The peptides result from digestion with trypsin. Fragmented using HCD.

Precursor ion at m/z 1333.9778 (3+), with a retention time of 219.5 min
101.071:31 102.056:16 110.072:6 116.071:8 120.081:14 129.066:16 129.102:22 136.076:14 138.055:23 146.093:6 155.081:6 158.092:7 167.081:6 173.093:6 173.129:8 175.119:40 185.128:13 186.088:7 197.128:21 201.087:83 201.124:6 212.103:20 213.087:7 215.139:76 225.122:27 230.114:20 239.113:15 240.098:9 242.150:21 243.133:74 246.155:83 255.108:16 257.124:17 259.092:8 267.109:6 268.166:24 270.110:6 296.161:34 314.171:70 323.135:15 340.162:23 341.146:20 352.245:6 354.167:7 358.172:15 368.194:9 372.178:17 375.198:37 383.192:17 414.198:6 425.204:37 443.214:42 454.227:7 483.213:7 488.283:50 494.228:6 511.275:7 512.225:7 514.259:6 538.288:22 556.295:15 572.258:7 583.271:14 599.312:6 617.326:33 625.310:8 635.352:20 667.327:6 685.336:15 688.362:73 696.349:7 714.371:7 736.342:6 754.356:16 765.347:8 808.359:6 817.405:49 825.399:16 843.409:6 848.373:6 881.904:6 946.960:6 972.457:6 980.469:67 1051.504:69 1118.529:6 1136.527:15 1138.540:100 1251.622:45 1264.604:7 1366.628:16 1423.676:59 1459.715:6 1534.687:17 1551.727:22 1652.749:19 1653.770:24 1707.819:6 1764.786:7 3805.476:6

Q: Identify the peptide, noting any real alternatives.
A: ELAELESALQEQHEVNASLQQTQGDLSAYEAELEAR
Confidence in the match: 99%

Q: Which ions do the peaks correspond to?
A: Q immonium 101.071, a1 102.056, H immonium 110.072, Y immonium 136.076, y1-NH3 158.092, internal AE-CO 173.093, internal SL-CO 173.129, y1 175.119, internal LA 185.128, internal NA 186.088, internal AE 201.087, internal SL 201.124, internal QT-H2O 212.103, a2 215.139, b2-H2O 225.122, internal QT 230.114, internal HE-CO 239.113, internal LQ 242.150, b2 243.133, y2 246.155, internal QQ 257.124, internal HE 267.109, b3-H2O 296.161, b3 314.171, internal ELE-H2O 354.167, y3-NH3 358.172, internal ELE 372.178, y3 375.198, internal EVNA 414.198, b4-H2O 425.204, b4 443.214, y4 488.283, b5-H2O 538.288, b5 556.295, y5-H2O 599.312, y5 617.326, b6-H2O 667.327, b6 685.336, y6 688.362, b7-H2O 754.356, y7 817.405, b8-H2O 825.399, b8 843.409, y8 980.469, y9 1051.504, y10 1138.540, y11 1251.622, y13 1423.676, y14-NH3 1534.687, y14 1551.727

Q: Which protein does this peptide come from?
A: Centriolin (CNTRL, Q7Z7A1), residues 676 to 711.

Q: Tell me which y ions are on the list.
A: y1, y2, y3, y4, y5, y6, y7, y8, y9, y10, y11, y13 and y14.

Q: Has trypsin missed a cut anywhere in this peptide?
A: No missed cleavages.